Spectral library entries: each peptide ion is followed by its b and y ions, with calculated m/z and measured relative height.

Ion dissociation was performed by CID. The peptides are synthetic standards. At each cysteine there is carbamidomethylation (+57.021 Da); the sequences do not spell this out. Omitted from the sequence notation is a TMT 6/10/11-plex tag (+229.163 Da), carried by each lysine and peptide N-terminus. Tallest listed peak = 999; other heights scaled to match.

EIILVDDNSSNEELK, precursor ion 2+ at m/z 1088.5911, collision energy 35
BEGIN PEAKS
1379.649	999 y10
585.381	899 b3
698.465	899 b4
1149.595	899 y8
912.560	849 b6
1264.622	839 y9
1027.587	769 b7
797.533	669 b5
1478.717	609 y11
472.297	569 b2
1591.801	509 y12
359.213	360 b1
1035.552	250 y7
1704.885	220 y13
489.360	210 y2
948.520	210 y6
376.276	190 y1
618.402	180 y3
1800.906	140 b14
1141.630	130 b8
1687.822	130 b13
1228.662	100 b9
1558.780	100 b12
1817.969	100 y14
747.445	90 y4
861.488	90 y5
796.404	50 y12++
1429.737	50 b11
1315.694	40 b10
END PEAKS

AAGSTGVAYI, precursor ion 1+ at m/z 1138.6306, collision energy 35
BEGIN PEAKS
844.473	999 b8
773.435	959 b7
1007.536	819 b9
674.367	529 b6
617.346	160 b5
516.298	120 b4
429.266	70 b3
372.244	50 b2
838.430	20 y9
END PEAKS

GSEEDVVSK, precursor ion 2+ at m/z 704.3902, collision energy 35
BEGIN PEAKS
747.336	999 b5
661.445	809 y4
463.308	350 y2
945.473	330 b7
846.404	270 b6
562.376	240 y3
503.266	200 b3
905.514	200 y6
776.472	190 y5
376.276	180 y1
632.309	160 b4
1032.505	100 b8
1034.557	60 y7
1121.589	50 y8
374.224	40 b2
287.192	30 b1
331.226	10 y4++
END PEAKS

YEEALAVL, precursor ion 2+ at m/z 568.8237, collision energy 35
BEGIN PEAKS
906.477	999 b6
231.170	133 y2
835.440	133 b5
END PEAKS

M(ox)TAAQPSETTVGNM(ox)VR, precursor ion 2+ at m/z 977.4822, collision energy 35
BEGIN PEAKS
1206.578	999 y11
748.386	666 b5
620.328	166 b4
1334.637	166 y12
1405.674	166 y13
END PEAKS

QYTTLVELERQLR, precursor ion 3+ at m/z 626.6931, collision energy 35
BEGIN PEAKS
852.480	999 b12++
795.938	576 b11++
760.925	542 y12++
407.748	491 y6++
836.472	491 b5
723.387	474 b4
286.685	457 y4++
1064.583	237 b7
731.909	186 b10++
358.229	169 b1
521.292	169 b2
935.540	169 b6
416.262	152 y3
679.394	135 y11++
1306.709	119 b9
578.346	102 y9++
572.363	68 y4
288.203	51 y2
814.489	51 y6
472.270	34 y7++
701.405	34 y5
943.532	34 y7
351.206	17 y5++
1177.667	17 b8
END PEAKS

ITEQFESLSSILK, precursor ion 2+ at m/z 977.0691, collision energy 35
BEGIN PEAKS
776.508	999 y5
489.360	799 y2
1610.884	799 y12
701.403	779 b4
376.276	679 y1
848.472	669 b5
1252.735	659 y9
573.345	619 b3
1105.667	589 y8
1577.862	579 b12
1380.794	529 y10
1064.546	509 b7
689.476	500 y4
1177.630	430 b8
343.254	350 b1
889.592	350 y6
1264.662	320 b9
602.444	290 y3
1509.836	290 y11
444.302	220 b2
1464.778	190 b11
1351.694	170 b10
690.900	80 y10++
488.816	50 y7++
445.300	20 y6++
805.946	10 y12++
END PEAKS